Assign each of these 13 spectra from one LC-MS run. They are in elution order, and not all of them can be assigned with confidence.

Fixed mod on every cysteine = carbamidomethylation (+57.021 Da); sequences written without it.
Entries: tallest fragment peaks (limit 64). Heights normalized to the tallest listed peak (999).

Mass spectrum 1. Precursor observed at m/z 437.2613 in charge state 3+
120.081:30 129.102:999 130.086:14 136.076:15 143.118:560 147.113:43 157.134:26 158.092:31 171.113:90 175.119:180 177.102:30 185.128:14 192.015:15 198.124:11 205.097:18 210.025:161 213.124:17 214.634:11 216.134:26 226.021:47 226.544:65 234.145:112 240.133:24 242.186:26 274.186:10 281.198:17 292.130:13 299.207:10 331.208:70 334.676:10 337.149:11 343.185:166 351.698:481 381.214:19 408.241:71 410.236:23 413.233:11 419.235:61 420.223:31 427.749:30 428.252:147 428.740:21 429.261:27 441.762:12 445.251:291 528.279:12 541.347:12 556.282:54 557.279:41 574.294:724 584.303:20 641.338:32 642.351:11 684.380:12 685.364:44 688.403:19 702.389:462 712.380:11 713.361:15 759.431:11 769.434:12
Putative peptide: RLANEGKLPGVR (highly likely)
Error: -0.4 ppm
Peak identities:
158.092 y1-NH3
175.119 y1
214.634 y4++
274.186 y2
331.208 y3
428.252 y8++
441.762 b8++
541.347 y5
641.338 b6
769.434 b7

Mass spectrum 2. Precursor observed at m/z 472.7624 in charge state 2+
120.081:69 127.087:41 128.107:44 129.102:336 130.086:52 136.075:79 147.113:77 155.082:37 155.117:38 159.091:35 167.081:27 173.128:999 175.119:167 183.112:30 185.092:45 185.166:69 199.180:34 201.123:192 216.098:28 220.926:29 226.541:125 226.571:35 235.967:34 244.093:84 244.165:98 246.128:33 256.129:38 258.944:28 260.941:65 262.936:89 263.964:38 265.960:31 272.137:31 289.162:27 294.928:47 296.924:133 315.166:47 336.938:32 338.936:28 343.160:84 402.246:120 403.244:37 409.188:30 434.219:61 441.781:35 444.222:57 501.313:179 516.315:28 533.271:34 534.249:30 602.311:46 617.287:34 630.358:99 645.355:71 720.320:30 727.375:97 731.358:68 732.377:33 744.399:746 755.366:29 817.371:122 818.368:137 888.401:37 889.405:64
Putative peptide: TVNEVLNR (almost certain)
Error: +1.6 ppm
Peak identities:
173.128 a2
175.119 y1
183.112 b2-H2O
201.123 b2
216.098 NE-CO internal
244.093 NE internal
272.137 y2-NH3
289.162 y2
315.166 b3
343.160 VNE internal
402.246 y3
501.313 y4
630.358 y5
727.375 y6-NH3
744.399 y6

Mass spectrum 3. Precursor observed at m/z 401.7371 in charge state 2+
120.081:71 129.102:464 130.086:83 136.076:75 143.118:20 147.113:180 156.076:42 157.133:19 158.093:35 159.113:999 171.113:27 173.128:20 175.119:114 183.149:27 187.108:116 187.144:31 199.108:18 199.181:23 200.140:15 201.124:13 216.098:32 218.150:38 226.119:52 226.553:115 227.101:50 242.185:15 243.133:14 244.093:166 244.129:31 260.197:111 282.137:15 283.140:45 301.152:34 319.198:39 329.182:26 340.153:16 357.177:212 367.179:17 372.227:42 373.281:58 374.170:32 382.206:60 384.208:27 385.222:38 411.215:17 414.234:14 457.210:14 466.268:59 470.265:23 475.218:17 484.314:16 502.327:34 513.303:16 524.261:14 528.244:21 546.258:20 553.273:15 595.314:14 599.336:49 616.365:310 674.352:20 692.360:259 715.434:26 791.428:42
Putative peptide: SVNELLK (highly likely)
Error: +0.0 ppm
Peak identities:
129.102 y1-H2O
130.086 y1-NH3
147.113 y1
159.113 a2
187.108 b2
216.098 NE-CO internal
242.185 y2-H2O
243.133 EL internal
244.093 NE internal
260.197 y2
283.140 b3-H2O
301.152 b3
357.177 NEL internal
373.281 y3
470.265 NELL internal
484.314 y4-H2O
502.327 y4
599.336 y5-NH3
616.365 y5
715.434 y6

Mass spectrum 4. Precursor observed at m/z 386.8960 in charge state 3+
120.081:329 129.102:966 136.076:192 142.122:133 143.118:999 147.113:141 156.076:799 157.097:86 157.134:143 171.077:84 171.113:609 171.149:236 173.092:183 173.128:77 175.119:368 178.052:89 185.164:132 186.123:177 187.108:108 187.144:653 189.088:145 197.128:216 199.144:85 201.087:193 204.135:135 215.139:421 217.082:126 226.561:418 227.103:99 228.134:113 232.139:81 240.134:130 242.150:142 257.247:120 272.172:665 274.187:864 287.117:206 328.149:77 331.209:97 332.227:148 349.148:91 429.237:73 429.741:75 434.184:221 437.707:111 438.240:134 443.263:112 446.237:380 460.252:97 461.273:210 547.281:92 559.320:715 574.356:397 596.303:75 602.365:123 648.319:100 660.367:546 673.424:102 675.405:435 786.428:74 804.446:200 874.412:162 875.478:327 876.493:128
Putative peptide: LGLAETIEKGK (almost certain)
Error: +0.5 ppm
Peak identities:
129.102 y1-H2O
143.118 a2
147.113 y1
171.113 b2
186.123 y2-H2O
187.108 y2-NH3
204.135 y2
242.150 GLA internal
332.227 y3
429.237 y8-H2O++
429.741 y8-H2O++ isotope
438.240 y8++
443.263 y4-H2O
461.273 y4
574.356 y5
675.405 y6
786.428 y7-H2O
804.446 y7
875.478 y8

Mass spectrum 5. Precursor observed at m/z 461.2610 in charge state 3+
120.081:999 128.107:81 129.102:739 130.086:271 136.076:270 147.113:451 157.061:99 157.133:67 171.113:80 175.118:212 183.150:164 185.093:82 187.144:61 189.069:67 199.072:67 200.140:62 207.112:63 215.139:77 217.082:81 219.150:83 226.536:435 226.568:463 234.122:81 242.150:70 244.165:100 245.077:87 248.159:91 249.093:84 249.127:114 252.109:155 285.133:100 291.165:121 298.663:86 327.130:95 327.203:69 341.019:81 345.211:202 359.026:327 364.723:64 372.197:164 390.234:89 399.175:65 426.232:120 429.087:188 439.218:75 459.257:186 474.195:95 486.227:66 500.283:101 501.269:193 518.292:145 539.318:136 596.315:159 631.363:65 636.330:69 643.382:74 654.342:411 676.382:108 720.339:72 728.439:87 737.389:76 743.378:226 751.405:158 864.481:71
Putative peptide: KPEALDPIQVGSK (almost certain)
Error: -0.1 ppm
Peak identities:
129.102 y1-H2O
130.086 y1-NH3
147.113 y1
291.165 y3
327.203 a3
364.723 y7++
390.234 y4
426.232 b4
500.283 y5-H2O
501.269 y5-NH3
518.292 y5
539.318 b5
636.330 b6-H2O
654.342 b6
728.439 y7
751.405 b7
864.481 b8
Probable second peptide in the scan: M(+15.99)ENFVFHNPTK, charge 3, m/z 460.55; its peaks: y2 248.159, y3 345.211, y4 459.257, y5 596.315, y6 743.378

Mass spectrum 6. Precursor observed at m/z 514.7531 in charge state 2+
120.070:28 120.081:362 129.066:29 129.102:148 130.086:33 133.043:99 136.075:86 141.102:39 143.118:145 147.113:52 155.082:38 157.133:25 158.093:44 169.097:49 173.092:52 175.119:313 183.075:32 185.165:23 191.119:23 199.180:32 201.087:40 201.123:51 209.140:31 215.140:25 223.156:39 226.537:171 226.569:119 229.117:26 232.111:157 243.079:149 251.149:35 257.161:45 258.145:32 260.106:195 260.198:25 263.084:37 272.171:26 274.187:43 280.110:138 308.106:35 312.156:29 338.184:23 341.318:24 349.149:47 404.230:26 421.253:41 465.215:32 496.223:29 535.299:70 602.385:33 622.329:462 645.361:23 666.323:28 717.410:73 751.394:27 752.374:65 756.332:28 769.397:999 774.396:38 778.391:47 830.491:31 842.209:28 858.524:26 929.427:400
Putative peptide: VCFSNFVR (almost certain)
Error: +0.7 ppm
Peak identities:
120.081 F immonium
133.043 C(cam) immonium
158.093 y1-NH3
175.119 y1
232.111 a2
257.161 y2-NH3
260.106 b2
274.187 y2
280.110 CF-CO internal
308.106 CF internal
349.149 FSN internal
404.230 y3-NH3
421.253 y3
465.215 y7++
535.299 y4
622.329 y5
752.374 y6-NH3
769.397 y6
929.427 y7

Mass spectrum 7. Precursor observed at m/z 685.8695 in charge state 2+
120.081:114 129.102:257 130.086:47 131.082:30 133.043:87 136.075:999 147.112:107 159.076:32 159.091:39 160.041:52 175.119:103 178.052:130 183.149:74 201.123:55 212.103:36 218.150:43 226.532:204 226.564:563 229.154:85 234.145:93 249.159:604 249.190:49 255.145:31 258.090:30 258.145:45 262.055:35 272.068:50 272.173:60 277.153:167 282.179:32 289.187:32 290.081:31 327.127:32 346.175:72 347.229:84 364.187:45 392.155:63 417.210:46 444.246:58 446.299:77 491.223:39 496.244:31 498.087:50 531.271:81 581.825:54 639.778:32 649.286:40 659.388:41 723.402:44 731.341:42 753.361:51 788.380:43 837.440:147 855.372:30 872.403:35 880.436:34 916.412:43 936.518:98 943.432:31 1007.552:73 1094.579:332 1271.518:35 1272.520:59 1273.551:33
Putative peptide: YLSAVNNYVLSK (almost certain)
Error: +0.2 ppm
Peak identities:
129.102 y1-H2O
130.086 y1-NH3
131.082 SA-CO internal
136.075 Y immonium
147.112 y1
159.076 SA internal
201.123 LS internal
234.145 y2
249.159 a2
258.145 SAV internal
277.153 b2
346.175 b3-H2O
347.229 y3
364.187 b3
392.155 NNY internal
417.210 b4-H2O
446.299 y4
491.223 VNNY internal
723.402 y6
837.440 y7
936.518 y8
1007.552 y9
1094.579 y10

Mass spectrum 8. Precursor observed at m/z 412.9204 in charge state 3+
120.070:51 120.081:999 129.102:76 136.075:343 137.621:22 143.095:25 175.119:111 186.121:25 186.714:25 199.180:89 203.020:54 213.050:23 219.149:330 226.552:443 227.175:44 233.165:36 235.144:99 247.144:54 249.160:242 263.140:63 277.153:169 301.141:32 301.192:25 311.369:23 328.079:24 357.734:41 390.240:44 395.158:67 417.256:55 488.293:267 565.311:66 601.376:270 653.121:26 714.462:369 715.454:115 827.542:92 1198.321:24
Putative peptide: FVYLLIANKR (almost certain)
Error: +0.3 ppm
Peak identities:
120.081 F immonium
136.075 Y immonium
175.119 y1
199.180 LL-CO internal
219.149 a2
227.175 LL internal
235.144 VY-CO internal
247.144 b2
249.160 YL-CO internal
263.140 VY internal
277.153 YL internal
301.192 y5++
357.734 y6++
390.240 YLL internal
417.256 y3
488.293 y4
601.376 y5
714.462 y6
827.542 y7

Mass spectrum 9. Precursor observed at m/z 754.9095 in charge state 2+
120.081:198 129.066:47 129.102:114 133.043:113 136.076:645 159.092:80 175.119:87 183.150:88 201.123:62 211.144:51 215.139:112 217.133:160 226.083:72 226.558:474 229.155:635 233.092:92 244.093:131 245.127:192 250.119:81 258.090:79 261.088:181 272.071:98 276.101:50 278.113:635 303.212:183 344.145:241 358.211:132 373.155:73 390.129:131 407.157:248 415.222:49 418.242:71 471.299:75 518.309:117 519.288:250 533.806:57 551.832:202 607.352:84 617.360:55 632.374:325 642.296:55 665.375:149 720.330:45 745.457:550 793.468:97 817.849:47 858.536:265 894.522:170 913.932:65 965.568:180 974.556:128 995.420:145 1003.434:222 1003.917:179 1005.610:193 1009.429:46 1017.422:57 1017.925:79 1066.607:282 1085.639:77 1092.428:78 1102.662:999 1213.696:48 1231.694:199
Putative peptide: LDDVTATKFPVFR (highly likely)
Error: +0.6 ppm
Peak identities:
120.081 F immonium
175.119 y1
201.123 a2
344.145 b3
518.309 y4
533.806 y9++
665.375 y5
793.468 y6
894.522 y7
1066.607 y9

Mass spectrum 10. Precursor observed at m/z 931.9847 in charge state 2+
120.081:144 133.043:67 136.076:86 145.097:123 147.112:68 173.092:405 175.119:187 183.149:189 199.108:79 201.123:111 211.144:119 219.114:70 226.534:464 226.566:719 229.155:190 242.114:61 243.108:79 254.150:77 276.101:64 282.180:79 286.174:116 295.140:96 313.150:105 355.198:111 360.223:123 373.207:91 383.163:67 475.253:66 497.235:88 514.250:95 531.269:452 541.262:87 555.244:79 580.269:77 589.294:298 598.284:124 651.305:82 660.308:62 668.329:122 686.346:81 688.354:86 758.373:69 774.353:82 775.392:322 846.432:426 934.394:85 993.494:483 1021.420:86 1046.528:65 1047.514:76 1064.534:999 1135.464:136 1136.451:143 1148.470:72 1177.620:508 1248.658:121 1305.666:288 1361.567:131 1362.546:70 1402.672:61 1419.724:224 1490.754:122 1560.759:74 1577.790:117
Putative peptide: TALSANGAIAFASVNDNVK (almost certain)
Error: +0.8 ppm
Peak identities:
120.081 F immonium
145.097 a2
147.112 y1
173.092 b2
201.123 LS internal
219.114 AF internal
229.155 y2-NH3
243.108 ANG internal
286.174 b3
355.198 b4-H2O
360.223 y3
373.207 b4
475.253 y4
541.262 b6-NH3
589.294 y5
598.284 b7-NH3
668.329 b8-H2O
686.346 b8
688.354 y6
758.373 y7-NH3
775.392 y7
846.432 y8
993.494 y9
1046.528 y10-H2O
1047.514 y10-NH3
1064.534 y10
1177.620 y11
1248.658 y12
1305.666 y13
1419.724 y14
1490.754 y15
1560.759 y16-NH3
1577.790 y16

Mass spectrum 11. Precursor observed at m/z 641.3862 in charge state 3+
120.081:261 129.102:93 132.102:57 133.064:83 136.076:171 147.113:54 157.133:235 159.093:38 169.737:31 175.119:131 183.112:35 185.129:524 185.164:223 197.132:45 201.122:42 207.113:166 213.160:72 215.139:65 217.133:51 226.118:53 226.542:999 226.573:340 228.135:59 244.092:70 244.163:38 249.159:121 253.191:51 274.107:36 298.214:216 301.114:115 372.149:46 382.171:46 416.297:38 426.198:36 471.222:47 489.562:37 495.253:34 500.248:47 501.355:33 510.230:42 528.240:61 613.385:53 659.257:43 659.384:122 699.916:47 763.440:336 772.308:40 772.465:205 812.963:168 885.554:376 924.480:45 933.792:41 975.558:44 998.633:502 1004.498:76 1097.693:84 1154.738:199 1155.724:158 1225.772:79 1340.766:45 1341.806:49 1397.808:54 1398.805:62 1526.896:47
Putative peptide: IAIVGAGDAGVILLNEIKR (almost certain)
Error: +0.4 ppm
Peak identities:
157.133 a2
175.119 y1
185.129 b2
185.164 IV-CO internal
213.160 IV internal
228.135 LN internal
244.092 NE internal
298.214 b3
301.114 GAGD internal
416.297 y3
613.385 y11++
659.384 y5
763.440 y15++
772.465 y6
812.963 y16++
885.554 y7
998.633 y8
1097.693 y9
1154.738 y10
1225.772 y11
1397.808 y13
1398.805 y13 isotope

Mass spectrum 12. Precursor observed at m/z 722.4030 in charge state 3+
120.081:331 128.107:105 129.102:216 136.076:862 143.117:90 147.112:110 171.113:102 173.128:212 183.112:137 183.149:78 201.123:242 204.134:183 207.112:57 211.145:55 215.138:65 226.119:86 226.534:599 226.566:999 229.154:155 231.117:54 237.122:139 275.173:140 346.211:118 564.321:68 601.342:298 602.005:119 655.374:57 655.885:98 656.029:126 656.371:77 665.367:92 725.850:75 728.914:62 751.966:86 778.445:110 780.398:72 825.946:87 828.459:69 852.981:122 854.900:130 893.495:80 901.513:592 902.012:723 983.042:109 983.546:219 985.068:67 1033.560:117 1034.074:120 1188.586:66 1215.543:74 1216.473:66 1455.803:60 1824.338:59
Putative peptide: VTYPSDKIRDIVLTAFAAGK (almost certain)
Error: -0.9 ppm
Peak identities:
120.081 F immonium
129.102 y1-H2O
136.076 Y immonium
147.112 y1
173.128 a2
183.112 b2-H2O
201.123 b2
204.134 y2
215.138 LT internal
275.173 y3
346.211 y4
564.321 y6
601.342 y17+++
665.367 y7
751.966 y14++
778.445 y8
828.459 b15-NH3++
852.981 y16++
901.513 y17++
902.012 y17++ isotope
983.042 y18++
983.546 y18++ isotope
1033.560 y19++

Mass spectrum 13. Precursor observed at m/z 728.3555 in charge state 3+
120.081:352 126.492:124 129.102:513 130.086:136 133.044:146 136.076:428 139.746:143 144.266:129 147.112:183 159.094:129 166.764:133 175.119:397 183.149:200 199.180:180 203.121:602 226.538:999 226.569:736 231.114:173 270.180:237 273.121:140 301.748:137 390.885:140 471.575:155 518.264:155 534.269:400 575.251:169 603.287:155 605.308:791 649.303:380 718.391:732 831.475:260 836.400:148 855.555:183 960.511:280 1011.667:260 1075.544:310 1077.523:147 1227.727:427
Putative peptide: M(+15.99)KEMIPQAYDELIAIMDR (about even); MKEM(+15.99)IPQAYDELIAIMDR (less likely)
Peak identities under the best match:
136.076 Y immonium
175.119 y1
273.121 y2-NH3
534.269 y4
605.308 y5
649.303 b5
718.391 y6
831.475 y7
960.511 y8
1075.544 y9

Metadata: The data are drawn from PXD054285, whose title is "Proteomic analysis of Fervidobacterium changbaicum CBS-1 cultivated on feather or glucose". The specimen is from Fervidobacterium changbaicum. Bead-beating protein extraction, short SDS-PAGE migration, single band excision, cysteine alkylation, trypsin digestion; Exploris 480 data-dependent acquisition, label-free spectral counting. Experimental condition: strain: CBS-1; genome: CP026721. Peptides were generated by digestion with trypsin. MS/MS acquired on Orbitrap Exploris 480.